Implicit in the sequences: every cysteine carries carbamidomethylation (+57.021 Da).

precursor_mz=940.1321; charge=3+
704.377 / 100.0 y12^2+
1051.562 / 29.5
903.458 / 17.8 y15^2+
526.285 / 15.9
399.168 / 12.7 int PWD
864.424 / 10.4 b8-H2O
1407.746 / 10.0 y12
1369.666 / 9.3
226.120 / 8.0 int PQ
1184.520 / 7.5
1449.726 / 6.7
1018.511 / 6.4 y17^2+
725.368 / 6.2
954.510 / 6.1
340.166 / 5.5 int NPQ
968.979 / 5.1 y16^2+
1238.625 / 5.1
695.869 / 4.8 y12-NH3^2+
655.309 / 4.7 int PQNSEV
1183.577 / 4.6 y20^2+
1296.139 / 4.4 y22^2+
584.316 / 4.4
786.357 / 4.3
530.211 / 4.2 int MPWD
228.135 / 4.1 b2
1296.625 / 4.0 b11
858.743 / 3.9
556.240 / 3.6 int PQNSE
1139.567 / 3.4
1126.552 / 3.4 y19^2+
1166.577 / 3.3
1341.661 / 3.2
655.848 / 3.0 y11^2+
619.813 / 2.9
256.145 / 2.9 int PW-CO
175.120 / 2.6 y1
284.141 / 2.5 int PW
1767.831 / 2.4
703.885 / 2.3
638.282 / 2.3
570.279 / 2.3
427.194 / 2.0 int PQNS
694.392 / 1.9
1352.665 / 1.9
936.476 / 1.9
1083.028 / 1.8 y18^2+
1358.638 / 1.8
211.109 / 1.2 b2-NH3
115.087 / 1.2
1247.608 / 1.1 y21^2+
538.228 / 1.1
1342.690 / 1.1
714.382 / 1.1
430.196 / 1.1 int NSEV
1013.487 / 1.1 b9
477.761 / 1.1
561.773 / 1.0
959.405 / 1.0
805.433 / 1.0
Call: LNPQNSEVMPWDPPYYSGVIRAER, probability 99%
PTMs: none
Chemical formula: C126H188N34O38S
Monoisotopic mass: 2817.3544 Da
Share of listed intensity explained: 63%
Protein: Mitochondrial intermediate peptidase (MIPEP, Q99797)
Species: Homo sapiens
Stretches of unproven order: L1-N2, P10-W11, P14-E23

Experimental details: The origin of the sample is Homo sapiens. Peptides were generated by digestion with trypsin. The fragments were produced by HCD.